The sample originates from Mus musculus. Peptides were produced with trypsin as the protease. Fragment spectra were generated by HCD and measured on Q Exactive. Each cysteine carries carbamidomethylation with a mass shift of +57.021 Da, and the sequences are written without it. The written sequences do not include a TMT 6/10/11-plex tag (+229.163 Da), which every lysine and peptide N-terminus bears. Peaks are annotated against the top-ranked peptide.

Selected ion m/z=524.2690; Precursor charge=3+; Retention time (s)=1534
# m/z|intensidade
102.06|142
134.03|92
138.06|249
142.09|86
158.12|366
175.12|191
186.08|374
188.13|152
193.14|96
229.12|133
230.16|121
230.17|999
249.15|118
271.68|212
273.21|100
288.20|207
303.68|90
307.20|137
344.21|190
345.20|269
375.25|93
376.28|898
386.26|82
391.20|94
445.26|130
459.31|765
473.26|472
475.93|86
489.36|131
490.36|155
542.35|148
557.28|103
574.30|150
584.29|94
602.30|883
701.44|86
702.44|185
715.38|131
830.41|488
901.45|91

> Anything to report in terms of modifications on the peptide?
Yes. Modification list: oxidation on M7 and oxidation on M8.

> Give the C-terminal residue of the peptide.
Residue: lysine (K).

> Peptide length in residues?
Residue count: 9.

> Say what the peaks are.
y1 (376.28), b1 (344.21), b2 (473.26), b3 (602.30), b4 (715.38), b5 (830.41), b6 (901.45), y2-CH4SO (459.31), b3-H2O (584.29), a2 (445.26), a3 (574.30), E immonium (102.06), cleaved tag (230.17)

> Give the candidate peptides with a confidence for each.
- NEELDAM[+15.9949]M[+15.9949]K | 99%